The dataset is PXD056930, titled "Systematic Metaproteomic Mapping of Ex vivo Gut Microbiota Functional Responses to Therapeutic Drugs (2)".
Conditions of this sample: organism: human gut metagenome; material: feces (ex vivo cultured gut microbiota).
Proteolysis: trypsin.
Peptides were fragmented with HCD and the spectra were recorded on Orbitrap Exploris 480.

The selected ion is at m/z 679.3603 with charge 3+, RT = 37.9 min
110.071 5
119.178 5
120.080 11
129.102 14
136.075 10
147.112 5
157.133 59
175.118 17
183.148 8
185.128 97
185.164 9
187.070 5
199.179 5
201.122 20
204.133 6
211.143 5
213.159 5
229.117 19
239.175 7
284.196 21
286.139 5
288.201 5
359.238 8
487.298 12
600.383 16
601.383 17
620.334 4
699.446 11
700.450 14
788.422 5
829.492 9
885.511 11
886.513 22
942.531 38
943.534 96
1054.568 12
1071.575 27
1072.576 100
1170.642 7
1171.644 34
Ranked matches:
1. LATPIINDNAEYKFEIGK: about even, 60%
Observed mass: 2035.059 Da
Explained peaks: 185.128 b2+; 157.133 a2+; 129.102 y1-H2O+; 120.080 immonium F; 136.075 immonium Y; 204.133 y2+; 147.112 y1+
Looks chimeric with: ALVEGGEVIQALR [z=2] - 175.118 y1+; 284.196 b3+; 288.201 y2+; 359.238 y3+; 487.298 y4+; 600.383 y5+; 699.446 y6+; 885.511 y8+; 942.531 y9+; 1071.575 y10+; 1170.642 y11+